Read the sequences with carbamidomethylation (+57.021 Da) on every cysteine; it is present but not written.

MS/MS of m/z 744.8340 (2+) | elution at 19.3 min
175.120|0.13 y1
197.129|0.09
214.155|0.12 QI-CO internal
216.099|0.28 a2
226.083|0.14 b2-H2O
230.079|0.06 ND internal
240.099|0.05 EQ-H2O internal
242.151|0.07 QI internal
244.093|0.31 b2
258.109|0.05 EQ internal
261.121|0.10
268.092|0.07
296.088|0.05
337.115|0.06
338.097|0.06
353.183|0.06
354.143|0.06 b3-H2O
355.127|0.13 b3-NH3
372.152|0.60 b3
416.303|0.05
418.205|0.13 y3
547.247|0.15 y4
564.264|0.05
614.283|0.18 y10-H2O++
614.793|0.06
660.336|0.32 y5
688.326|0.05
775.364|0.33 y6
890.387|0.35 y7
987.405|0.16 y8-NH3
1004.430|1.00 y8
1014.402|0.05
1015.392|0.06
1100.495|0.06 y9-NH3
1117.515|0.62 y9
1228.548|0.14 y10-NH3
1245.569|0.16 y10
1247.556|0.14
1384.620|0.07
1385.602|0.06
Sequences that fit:
  NEQINDDLENER (confidence 0.99)
Theoretical neutral mass: 1487.6488 Da; Precursor error: +3.1 ppm; Cleavages seen: 9 of 11; Neutral mass: 1487.653 Da; Order not shown by the fragments: N1-E2, N10-E11

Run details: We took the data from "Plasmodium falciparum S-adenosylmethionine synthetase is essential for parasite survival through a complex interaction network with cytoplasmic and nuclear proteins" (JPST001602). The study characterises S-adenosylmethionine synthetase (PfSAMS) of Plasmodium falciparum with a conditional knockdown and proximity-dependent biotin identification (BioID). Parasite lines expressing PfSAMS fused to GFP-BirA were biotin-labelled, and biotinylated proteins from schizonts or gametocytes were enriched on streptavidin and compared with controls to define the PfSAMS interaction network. Sample conditions: organism: Plasmodium falciparum; strain: NF54; extract: streptavidin pull-down of biotinylated proteins; method: nanoLC-MS/MS Orbitrap Exploris 480 DDA positive mode. The proteins were cleaved with trypsin. The method of fragmentation was HCD.